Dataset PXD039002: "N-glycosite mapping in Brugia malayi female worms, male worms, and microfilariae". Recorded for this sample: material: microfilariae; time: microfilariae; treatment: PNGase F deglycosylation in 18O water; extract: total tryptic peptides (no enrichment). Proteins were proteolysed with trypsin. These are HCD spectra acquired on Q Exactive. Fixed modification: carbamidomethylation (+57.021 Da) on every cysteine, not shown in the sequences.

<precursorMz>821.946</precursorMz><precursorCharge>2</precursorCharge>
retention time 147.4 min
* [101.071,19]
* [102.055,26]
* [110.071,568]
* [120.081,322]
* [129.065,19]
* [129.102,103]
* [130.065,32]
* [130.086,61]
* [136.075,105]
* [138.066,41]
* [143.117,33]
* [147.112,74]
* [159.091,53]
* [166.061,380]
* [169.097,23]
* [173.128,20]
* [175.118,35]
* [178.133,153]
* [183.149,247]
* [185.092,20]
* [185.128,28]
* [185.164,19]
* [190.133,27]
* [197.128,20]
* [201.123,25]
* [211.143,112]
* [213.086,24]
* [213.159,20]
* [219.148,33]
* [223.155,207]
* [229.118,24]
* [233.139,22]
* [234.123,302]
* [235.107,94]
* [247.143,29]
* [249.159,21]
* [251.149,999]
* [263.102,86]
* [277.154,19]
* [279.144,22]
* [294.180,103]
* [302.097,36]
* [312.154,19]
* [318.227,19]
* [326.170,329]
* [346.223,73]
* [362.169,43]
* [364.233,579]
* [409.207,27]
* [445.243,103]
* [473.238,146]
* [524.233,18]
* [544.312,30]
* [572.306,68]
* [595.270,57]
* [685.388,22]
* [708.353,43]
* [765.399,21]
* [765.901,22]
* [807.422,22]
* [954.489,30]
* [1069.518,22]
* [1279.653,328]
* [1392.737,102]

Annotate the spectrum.
147.112 → y1
294.180 → y2
409.207 → y3
524.233 → y4
595.270 → y5
708.353 → y6
807.422 → y7
954.489 → y8
1069.518 → y9
1279.653 → y11
1392.737 → y12
765.399 → y13 2+
251.149 → b2
364.233 → b3
129.102 → y1-H2O
130.086 → y1-NH3
277.154 → y2-NH3
233.139 → b2-H2O
346.223 → b3-H2O
223.155 → a2
183.149 → int(LP-CO)
185.128 → int(IA)
185.164 → int(VI-CO)
201.123 → int(ID-CO)
211.143 → int(LP)
213.159 → int(VI)
219.148 → int(FV-CO)
229.118 → int(ID)
235.107 → int(DF-CO)
247.143 → int(FV)
263.102 → int(DF)
302.097 → int(ADD)
326.170 → int(PID)
362.169 → int(DFV)
473.238 → int(PIDF)
572.306 → int(PIDFV)
685.388 → int(PIDFVI)
110.071 → imm. H
120.081 → imm. F
765.901 → y13 2+ M+1

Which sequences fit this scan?
IHLPIDFVIADDFK
Posterior probability: 99%
Runners-up: none close

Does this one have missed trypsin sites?
No, none.